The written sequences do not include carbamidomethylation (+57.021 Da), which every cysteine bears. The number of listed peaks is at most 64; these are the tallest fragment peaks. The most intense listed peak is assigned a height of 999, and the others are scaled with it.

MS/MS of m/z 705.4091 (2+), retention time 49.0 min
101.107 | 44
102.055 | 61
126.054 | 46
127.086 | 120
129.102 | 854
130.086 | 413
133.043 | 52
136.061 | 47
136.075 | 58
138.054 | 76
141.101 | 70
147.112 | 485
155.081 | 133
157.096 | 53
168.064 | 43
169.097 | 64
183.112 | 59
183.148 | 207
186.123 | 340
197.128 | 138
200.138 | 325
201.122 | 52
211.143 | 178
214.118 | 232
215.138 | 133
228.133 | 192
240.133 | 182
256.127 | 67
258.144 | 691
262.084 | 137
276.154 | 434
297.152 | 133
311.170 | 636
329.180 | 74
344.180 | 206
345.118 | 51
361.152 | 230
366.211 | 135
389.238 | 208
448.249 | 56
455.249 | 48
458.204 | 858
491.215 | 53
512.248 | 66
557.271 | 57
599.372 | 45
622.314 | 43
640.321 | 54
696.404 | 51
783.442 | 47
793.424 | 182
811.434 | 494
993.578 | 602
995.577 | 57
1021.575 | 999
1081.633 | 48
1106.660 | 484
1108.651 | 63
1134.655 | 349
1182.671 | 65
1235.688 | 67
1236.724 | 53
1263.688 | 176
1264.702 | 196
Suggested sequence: NLTPRAASPIIEK
Certainty: very strong, 99%
Modifications: none
Formula: C62H108N18O19
Calculated monoisotopic mass: 1408.8038 Da
Organism: Bacillus subtilis
Termini: one end was not made by the enzyme
Residues the ladder does not order: N1-L2, P4-S8, P9-I10
What each peak is: 147.11 (y1), 276.15 (y2), 389.24 (y3), 599.37 (y5), 1081.63 (y10), 1182.67 (y11), 228.13 (b2), 329.18 (b3), 811.43 (b8), 1021.58 (b10), 1134.66 (b11), 1263.69 (b12), 129.10 (y1-H2O), 130.09 (y1-NH3), 258.14 (y2-H2O), 311.17 (b3-H2O), 793.42 (b8-H2O), 200.14 (a2), 783.44 (a8), 993.58 (a10), 1106.66 (a11), 696.40 (precursor-H2O 2+), 183.15 (internal PI-CO), 197.13 (internal LT-H2O), 211.14 (internal PI), 215.14 (internal LT), 256.13 (internal ASP), 101.11 (immonium K), 102.06 (immonium E), 1264.70 (b12 isotope)

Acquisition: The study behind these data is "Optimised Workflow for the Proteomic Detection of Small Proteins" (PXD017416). Biological source: Bacillus subtilis subsp. subtilis str. 168. Sample details: strain: 168 trp+; material: cells (intracellular proteins); extract: Lys-C digest; method: Q Exactive, HCD. The fragmentation method was HCD.